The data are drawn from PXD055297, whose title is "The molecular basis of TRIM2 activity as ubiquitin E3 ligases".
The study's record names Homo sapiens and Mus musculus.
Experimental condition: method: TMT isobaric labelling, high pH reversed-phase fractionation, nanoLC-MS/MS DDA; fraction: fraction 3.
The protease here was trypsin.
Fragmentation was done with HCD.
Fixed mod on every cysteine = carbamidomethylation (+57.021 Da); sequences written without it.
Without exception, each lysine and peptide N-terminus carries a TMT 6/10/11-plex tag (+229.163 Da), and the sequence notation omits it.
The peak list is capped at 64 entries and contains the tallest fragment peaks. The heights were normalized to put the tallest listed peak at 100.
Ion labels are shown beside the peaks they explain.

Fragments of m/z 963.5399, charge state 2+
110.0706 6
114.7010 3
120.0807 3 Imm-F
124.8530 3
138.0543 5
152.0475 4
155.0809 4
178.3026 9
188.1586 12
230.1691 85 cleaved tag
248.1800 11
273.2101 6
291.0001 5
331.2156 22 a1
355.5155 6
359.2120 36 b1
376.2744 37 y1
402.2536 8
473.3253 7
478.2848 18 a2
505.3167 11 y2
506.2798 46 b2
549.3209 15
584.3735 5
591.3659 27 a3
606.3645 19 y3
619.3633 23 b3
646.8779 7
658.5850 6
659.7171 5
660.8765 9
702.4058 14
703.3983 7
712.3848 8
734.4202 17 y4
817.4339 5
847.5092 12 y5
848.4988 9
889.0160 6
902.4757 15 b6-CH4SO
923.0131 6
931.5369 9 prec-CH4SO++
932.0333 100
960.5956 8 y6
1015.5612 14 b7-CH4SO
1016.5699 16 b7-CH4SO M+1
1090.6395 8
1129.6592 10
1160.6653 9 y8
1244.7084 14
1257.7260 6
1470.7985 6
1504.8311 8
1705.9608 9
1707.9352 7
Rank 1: EFIM(+15.99)AELIQTEK
Probability: 0.65
Other possibilities: EFIM(+15.99)AELLQTEK (prob. 0.35)
Leucine and isoleucine cannot be told apart here.